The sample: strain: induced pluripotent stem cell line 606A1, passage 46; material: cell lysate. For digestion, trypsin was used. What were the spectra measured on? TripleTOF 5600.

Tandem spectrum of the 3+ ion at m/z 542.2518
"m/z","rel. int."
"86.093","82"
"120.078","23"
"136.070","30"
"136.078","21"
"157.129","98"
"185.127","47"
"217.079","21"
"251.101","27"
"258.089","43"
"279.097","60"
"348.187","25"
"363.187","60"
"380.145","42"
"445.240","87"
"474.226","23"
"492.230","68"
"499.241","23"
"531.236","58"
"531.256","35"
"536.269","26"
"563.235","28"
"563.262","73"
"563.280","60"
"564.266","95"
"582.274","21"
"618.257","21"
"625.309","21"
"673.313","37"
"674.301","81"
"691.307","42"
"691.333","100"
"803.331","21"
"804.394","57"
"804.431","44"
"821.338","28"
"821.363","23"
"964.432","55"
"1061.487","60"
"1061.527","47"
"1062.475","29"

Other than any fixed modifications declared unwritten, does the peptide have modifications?
Yes, record carbamidomethylation on C7.

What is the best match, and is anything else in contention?
AIYDTPC(+57.02)IQAESEK
Probability correct: 99%
Lower-ranked matches: none

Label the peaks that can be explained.
immonium L/I: 86.09
immonium Y: 136.08
b2: 185.13
int(DT): 217.08
int(YD-CO): 251.10
int(PC(+57.02)): 258.09
int(YD): 279.10
b3: 348.19
y3: 363.19
int(YDT): 380.15
y4-H2O: 474.23
y4: 492.23
y9++: 531.26
a5: 536.27
y5: 563.26
b5: 564.27
y6-H2O: 673.31
y6-NH3: 674.30
y6: 691.33
b7-H2O: 803.33
y7: 804.39
b7: 821.34
y8: 964.43
y9: 1061.49
b9: 1062.48

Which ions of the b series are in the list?
b2, b3, b5, b7 and b9.

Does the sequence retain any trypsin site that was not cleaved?
Zero missed sites.